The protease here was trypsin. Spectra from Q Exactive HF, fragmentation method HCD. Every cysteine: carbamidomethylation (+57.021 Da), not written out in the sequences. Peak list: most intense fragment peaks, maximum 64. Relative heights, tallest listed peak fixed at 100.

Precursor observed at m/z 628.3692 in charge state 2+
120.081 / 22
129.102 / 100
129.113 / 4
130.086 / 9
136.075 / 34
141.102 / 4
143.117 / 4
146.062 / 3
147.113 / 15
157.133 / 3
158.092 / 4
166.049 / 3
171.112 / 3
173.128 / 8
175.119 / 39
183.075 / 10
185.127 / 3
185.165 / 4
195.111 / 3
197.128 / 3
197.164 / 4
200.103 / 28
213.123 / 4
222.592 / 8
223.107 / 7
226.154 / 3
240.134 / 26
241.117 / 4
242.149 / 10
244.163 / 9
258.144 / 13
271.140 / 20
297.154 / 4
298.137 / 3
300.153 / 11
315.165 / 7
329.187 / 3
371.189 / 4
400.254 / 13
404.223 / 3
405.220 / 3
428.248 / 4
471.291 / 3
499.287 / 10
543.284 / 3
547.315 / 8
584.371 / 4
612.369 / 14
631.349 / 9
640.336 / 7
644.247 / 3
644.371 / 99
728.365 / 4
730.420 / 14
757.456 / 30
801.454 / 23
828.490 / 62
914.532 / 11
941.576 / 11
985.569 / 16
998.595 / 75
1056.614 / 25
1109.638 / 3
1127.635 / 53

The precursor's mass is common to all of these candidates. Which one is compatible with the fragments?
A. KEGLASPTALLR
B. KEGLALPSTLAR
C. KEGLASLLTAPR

B
Matched ions (b and y): 11 for A, 14 for B and 11 for C.

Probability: 0.99
Peak assignments: Imm-R = 129.113 | int(GL-CO) = 143.117 | int(LA-CO) = 157.133 | y1-NH3 = 158.092 | int(GL) = 171.112 | y1 = 175.119 | int(LA) = 185.127 | b2-H2O = 240.134 | b2-NH3 = 241.117 | int(GLA) = 242.149 | b2 = 258.144 | b3-H2O = 297.154 | b3-NH3 = 298.137 | int(EGL) = 300.153 | b3 = 315.165 | int(EGLA) = 371.189 | a4 = 400.254 | b4 = 428.248 | y9++ = 471.291 | b5 = 499.287 | y5 = 547.315 | a6 = 584.371 | b6 = 612.369 | y6 = 644.371 | y7 = 757.456 | y8 = 828.490 | y9 = 941.576 | y10 = 998.595 | y11-H2O = 1109.638 | y11 = 1127.635